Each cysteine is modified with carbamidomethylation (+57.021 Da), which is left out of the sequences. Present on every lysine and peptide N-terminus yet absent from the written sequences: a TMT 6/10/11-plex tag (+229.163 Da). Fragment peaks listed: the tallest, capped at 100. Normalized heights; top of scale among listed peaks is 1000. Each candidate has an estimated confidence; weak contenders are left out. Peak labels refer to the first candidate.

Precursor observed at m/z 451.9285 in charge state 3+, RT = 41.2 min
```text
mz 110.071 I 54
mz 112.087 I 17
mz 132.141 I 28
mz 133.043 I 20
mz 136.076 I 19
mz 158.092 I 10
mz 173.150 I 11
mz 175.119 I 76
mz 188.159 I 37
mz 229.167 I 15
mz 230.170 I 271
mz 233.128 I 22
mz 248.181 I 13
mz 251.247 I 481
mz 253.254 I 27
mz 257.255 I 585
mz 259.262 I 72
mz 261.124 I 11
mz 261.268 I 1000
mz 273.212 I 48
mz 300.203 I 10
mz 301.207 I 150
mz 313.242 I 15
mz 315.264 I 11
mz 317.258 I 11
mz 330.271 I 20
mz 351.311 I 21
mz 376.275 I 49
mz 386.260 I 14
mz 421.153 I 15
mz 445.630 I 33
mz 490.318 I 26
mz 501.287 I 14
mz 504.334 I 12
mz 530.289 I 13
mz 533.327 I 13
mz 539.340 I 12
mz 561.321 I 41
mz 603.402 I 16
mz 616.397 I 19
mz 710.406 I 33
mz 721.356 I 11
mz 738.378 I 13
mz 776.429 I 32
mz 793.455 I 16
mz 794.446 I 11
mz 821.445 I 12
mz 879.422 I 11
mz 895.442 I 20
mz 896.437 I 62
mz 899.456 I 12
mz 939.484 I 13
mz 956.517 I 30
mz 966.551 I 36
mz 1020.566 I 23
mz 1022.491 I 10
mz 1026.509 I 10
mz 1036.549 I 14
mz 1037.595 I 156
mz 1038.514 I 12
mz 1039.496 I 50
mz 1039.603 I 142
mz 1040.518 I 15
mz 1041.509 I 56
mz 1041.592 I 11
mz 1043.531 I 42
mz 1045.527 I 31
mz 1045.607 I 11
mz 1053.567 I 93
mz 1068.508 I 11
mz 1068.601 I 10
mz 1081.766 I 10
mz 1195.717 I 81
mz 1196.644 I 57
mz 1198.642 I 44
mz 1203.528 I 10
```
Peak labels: 175.119: y1; 793.455: y4; 956.517: y5; 1053.567: y6; 301.207: b1; 561.321: b3; 721.356: b4; 158.092: y1-NH3; 616.397: y3-NH3; 776.429: y4-NH3; 939.484: y5-NH3; 1036.549: y6-NH3; 273.212: a1; 533.327: a3; 112.087: imm R-NH3; 133.043: imm C(cam); 136.076: imm Y; 230.170: whole tag
Likeliest peptide: APYCKTR
Match confidence: good, 90%
PTMs: only the fixed ones
Monoisotopic mass: 1352.7640 Da
Error: -0.3 ppm
Intensity explained: 20%
Bonds covered: 5 of 6
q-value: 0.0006
Measured neutral mass: 1352.764 Da

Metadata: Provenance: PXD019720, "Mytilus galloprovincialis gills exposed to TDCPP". Sample origin: Mytilus galloprovincialis. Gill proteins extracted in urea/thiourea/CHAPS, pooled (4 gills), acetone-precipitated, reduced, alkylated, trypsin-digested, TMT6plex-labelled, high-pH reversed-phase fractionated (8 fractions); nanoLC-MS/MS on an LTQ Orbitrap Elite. Sample conditions: run type: fraction series; material: gills; mixed conditions: control, solvent control (acetone) and TDCPP 10 µg/L at 7 and 28 days; extract: high pH reversed-phase peptide fraction; fraction: fraction 7. Protease used: trypsin. Data were collected on LTQ Orbitrap Elite.